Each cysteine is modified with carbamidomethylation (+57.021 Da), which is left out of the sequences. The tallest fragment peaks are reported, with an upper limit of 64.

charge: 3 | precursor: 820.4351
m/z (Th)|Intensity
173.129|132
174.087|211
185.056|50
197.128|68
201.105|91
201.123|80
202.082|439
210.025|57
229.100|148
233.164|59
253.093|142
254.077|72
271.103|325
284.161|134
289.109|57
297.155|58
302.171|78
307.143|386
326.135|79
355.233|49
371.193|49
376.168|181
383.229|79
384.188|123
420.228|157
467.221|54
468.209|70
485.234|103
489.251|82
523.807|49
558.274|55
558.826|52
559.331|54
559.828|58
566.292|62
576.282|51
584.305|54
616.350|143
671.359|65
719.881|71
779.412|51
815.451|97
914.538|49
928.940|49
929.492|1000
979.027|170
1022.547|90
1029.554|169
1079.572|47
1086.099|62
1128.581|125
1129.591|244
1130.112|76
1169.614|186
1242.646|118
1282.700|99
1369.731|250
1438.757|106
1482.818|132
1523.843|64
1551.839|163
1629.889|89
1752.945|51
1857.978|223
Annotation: int(SL-28) (173.129); a2 (174.087); b2-17 (185.056); int(VP) (197.128); int(PM-28) (201.105); int(SL) (201.123); b2 (202.082); int(PM) (229.100); b3-18 (271.103); int(SLT-18) (284.161); int(SLT) (302.171); y2 (307.143); int(PMF) (376.168); b4-18 (384.188); y3 (420.228); b5-18 (485.234); int(PMFL) (489.251); int(PMFLS) (576.282); b6-18 (584.305); y5 (616.350); y6 (779.412); y13(2+) (815.451); y15(2+) (929.492); y16(2+) (979.027); y8 (1022.547); y17(2+) (1029.554); y18(2+) (1086.099); y9 (1169.614); y10 (1282.700); y11 (1369.731); y12 (1482.818); y13 (1629.889); y15 (1857.978)
First choice: NSSLTVPMFLSLFSRYPVICK [firm, 99%]
Modifications: only the fixed ones
Monoisotopic mass: 2458.2753 Da
From protein: Myb-binding protein 1A (Mybbp1a, Q7TPV4)
Observed mass: 2458.283 Da

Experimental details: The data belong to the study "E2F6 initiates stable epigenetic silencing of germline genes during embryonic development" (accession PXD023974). Sample origin: Mus musculus. Experimental condition: strain: E14TG2a embryonic stem cells; material: nuclear extract; genotype: 3xHA-E2F6 expressing; treatment: anti-HA immunoprecipitation. The spectra were recorded on Q Exactive Plus.